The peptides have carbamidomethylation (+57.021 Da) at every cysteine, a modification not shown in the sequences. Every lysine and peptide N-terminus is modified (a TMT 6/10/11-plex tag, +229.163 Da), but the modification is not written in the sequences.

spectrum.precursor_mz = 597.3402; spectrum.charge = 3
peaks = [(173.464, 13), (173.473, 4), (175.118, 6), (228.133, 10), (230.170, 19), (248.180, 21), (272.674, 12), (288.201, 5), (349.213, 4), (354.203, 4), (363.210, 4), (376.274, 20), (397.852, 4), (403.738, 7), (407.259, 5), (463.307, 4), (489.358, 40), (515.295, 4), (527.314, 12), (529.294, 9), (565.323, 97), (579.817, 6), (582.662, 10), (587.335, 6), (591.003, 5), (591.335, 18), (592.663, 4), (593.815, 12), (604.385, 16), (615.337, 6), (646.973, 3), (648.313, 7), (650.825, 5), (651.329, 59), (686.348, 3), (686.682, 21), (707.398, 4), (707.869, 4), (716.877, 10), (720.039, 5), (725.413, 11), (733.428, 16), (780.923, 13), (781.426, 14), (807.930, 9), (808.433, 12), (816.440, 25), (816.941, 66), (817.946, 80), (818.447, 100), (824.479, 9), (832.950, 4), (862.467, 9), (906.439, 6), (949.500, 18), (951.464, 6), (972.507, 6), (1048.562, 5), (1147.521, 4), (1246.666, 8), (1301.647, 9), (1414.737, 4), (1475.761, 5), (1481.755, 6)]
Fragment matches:
| m/z | ion |
|---|---|
| 376.274 | y1 |
| 489.358 | y2 |
| 604.385 | y3 |
| 733.428 | y4 |
| 862.467 | y5 |
| 949.500 | y6 |
| 1048.562 | y7 |
| 1246.666 | y9 |
| 272.674 | b3++ |
| 529.294 | b8++ |
| 593.815 | b9++ |
| 1301.647 | b10 |
| 651.329 | b10++ |
| 1414.737 | b11 |
| 707.869 | b11++ |
| 527.314 | b3-NH3 |
| 725.413 | b5-NH3 |
| 363.210 | b5-NH3++ |
| 824.479 | b6-NH3 |
| 591.335 | precursor-H2O+++ |
| 230.170 | tag ion |
Proposed peptide: ASRPTVSEEDLK
Confidence: very strong, 99%
PTMs: only the fixed ones | Chemical formula: C71[13C]8H134N18[15N]2O26 | Precursor error: +0.0 ppm | Source protein: vesicle-fusing ATPase (CTHT_0018520, G0S2U5) | Taxon: Chaetomium thermophilum | Measured neutral mass: 1788.999 Da

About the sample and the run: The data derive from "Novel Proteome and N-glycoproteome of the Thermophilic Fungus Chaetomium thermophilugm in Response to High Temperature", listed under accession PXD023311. Sample organism: Thermochaetoides thermophila. Experimental condition: strain: CGMCC 3.17990; material: mycelium; medium: CCM medium; time: 3 days growth; temperature: 30, 50 and 55 °C mixed in one TMT set; fraction: 9. Protein digestion was performed with trypsin. For these measurements the instrument was Q Exactive Plus and fragmentation was done by HCD.